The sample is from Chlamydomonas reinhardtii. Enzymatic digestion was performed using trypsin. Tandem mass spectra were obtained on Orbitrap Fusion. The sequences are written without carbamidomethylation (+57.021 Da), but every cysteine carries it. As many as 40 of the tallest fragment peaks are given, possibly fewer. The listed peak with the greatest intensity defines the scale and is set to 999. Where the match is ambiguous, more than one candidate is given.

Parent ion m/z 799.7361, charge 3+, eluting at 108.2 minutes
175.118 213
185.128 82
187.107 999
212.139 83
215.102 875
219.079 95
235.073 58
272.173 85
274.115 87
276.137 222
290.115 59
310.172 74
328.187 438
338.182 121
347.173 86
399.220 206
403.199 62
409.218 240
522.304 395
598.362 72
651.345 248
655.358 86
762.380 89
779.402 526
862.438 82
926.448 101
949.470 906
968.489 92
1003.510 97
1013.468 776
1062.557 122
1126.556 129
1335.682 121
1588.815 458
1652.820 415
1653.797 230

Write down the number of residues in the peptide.
The peptide is 21 residues long.

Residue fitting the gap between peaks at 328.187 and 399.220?
A gap of 71.033 fits alanine (A), residue mass 71.037.

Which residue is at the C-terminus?
Arginine, symbol R.

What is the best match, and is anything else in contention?
DVLAAM(+15.99)KPGVSWLSM(+15.99)QELAYR
Match probability: 99%

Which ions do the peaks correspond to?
{"a2": 187.107, "y8-64": 949.470, "b2": 215.102, "y8": 1013.468, "y6": 779.402, "y14-64": 1588.815, "b3": 328.187, "y14": 1652.820, "y4": 522.304, "y5": 651.345, "y3": 409.218, "int. M(+15.99)K": 276.137, "y1": 175.118, "b4": 399.220, "y9": 1126.556, "y9-64": 1062.557, "y2": 338.182, "y7": 926.448, "int. AM(+15.99)": 219.079, "y6-17": 762.380, "int. AM(+15.99)K": 347.173, "int. LA": 185.128, "y7-64": 862.438, "b3-18": 310.172, "int. LAAM(+15.99)": 403.199, "int. AAM(+15.99)": 290.115, "int. SM(+15.99)": 235.073}

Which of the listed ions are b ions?
b2, b3 and b4.

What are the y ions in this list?
y1, y2, y3, y4, y5, y6, y7, y8, y9 and y14.